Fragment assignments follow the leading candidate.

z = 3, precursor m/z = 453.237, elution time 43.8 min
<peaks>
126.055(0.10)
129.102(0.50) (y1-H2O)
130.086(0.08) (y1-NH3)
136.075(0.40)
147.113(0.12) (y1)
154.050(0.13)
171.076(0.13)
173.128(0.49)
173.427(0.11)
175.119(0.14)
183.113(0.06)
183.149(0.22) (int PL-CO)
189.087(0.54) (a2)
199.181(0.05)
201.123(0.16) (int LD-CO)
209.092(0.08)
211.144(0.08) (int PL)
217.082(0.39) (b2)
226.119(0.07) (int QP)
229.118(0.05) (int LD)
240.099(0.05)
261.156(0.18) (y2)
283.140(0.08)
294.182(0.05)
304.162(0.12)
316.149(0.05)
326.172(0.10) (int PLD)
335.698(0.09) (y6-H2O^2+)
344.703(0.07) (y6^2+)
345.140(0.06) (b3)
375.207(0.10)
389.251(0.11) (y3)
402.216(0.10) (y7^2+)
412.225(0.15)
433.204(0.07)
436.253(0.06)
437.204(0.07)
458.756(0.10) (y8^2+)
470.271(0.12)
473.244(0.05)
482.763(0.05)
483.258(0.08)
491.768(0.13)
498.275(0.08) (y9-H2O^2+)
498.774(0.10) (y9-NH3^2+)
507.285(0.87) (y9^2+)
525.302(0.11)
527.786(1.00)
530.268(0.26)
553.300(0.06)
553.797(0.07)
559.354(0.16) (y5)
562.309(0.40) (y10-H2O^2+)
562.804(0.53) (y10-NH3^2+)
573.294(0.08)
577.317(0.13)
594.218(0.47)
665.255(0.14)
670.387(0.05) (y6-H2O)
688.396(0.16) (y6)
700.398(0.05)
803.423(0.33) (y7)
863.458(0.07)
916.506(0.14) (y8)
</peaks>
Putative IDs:
  SEQPLDEGIKNK - 99%
Modifications: none
Elemental formula: C57H96N16O22
Bonds covered: 9 of 11
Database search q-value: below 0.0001
Protein: CTP synthase (pyrG, A0A3E2VQX6)
Residues: 214-225
Species: Enterocloster citroniae
Neutral mass: 1356.689 Da

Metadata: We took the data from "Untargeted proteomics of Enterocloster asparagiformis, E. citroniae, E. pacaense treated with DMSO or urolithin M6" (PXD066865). The sample: material: cell lysate; treatment: vehicle (DMSO); time: 4 h. Digestion of the proteins employed trypsin. Analysis was carried out on Orbitrap Fusion.